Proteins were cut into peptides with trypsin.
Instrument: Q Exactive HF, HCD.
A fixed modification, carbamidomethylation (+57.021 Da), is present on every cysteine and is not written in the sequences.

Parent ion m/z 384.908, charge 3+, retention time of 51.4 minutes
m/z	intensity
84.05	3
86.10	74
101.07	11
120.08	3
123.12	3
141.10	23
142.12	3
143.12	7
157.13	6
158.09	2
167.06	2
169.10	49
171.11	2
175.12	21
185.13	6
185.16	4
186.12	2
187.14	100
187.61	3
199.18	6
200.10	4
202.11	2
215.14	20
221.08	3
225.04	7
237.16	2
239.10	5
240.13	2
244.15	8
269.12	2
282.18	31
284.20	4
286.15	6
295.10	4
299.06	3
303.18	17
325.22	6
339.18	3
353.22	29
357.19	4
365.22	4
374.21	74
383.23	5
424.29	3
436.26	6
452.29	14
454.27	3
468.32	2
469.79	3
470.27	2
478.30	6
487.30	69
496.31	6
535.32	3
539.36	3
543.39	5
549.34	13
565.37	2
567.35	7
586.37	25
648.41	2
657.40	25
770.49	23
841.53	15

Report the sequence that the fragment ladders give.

Given a precursor m/z of 384.908 and a charge of 3+, the neutral mass equals 1151.702 Da.

The y ions, taken from the C-terminus, build up from water plus a proton (19.018):
y1 175.12: +156.10 = R
y2 303.18: +128.06 = Q
y3 374.21: +71.03 = A
y4 487.30: +113.09 = L/I
y5 586.37: +99.07 = V
y6 657.40: +71.03 = A
y7 770.49: +113.09 = L/I
y8 841.53: +71.04 = A
Last y ion to MH+: 311.18 = a stretch of undetermined residues

b ions in order from the N-terminus, measured from a proton (1.007):
b2 215.14: +214.13 = a gap consistent with L/I + T
b4 383.23: +168.09 = a gap consistent with A + P
b5 496.31: +113.08 = L/I
b6 567.35: +71.04 = A

Across the two ladders, b 215.14 to the complement of y 841.53: 97.05 = P

Partial sequence: (214.13 Da)PALAVLAQR. Each L may be isoleucine.

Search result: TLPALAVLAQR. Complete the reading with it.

214.13 Da is TL, whose residues add up to 214.132.
Peptide mass: 1151.703 Da (calculated).

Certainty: confident, 99%
Labelled peaks:
84.05 Imm-Q-NH3
86.10 Imm-L/I
101.07 Imm-Q
141.10 PA-CO internal
143.12 AV-CO internal
157.13 AL-CO internal
158.09 y_1-NH3
169.10 PA internal
171.11 AV internal
175.12 y_1
185.13 AL internal
187.14 a_2
187.61 y_3++
200.10 AQ internal
215.14 b_2
244.15 y_4++
282.18 LPA internal
284.20 a_3
286.15 y_2-NH3
303.18 y_2
353.22 PALA internal
357.19 y_3-NH3
365.22 b_4-H2O
374.21 y_3
383.23 b_4
452.29 PALAV internal
468.32 a_5
469.79 y_9++
470.27 y_4-NH3
478.30 b_5-H2O
487.30 y_4
496.31 b_5
539.36 a_6
549.34 b_6-H2O
565.37 PALAVL internal
567.35 b_6
586.37 y_5
648.41 b_7-H2O
657.40 y_6
770.49 y_7
841.53 y_8